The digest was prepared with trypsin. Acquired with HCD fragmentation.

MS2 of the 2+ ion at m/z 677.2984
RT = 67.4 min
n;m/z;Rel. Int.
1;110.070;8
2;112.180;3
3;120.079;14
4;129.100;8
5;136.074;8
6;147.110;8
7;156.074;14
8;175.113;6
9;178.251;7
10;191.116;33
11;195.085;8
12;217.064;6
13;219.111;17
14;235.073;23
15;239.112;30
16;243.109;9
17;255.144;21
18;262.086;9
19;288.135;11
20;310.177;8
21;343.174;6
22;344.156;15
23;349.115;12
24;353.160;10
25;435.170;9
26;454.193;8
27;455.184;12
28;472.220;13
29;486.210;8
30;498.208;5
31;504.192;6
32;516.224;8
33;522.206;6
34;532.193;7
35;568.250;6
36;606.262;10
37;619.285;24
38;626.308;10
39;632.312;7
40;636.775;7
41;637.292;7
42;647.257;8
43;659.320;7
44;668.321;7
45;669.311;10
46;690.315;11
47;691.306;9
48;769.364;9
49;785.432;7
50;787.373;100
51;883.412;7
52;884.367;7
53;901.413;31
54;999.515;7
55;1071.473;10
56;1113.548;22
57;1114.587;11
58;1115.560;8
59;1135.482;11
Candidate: AFSM[Oxidation]NPAFQTSH
Confidence: confident
Other candidates: none close
Modified residues: oxidation on M4
Elemental formula: C59H84N16O19S
Error: +0.2 ppm
Precursor neutral mass: 1352.582 Da
Termini: one end was not made by the enzyme
Residues the ladder does not order: A1-F2, S3-M4
Peak assignments: 787.373 y7, 191.116 a2, 901.413 y8, 619.285 y5, 235.073 internal SM[Oxidation], 219.111 b2, 344.156 y3, 120.079 imm. F, 156.074 y1, 472.220 y4, 455.184 y4-NH3, 349.115 internal SM[Oxidation]N, 1135.482 y10, 690.315 y6, 288.135 b3-H2O, 435.170 b4-H2O, 243.109 y2, 262.086 internal M[Oxidation]N, 769.364 y7-H2O, 647.257 b6-NH3, 516.224 y9-NH3 2+, 110.070 imm. H, 883.412 y8-H2O, 217.064 internal SM[Oxidation]-H2O, 568.250 y10 2+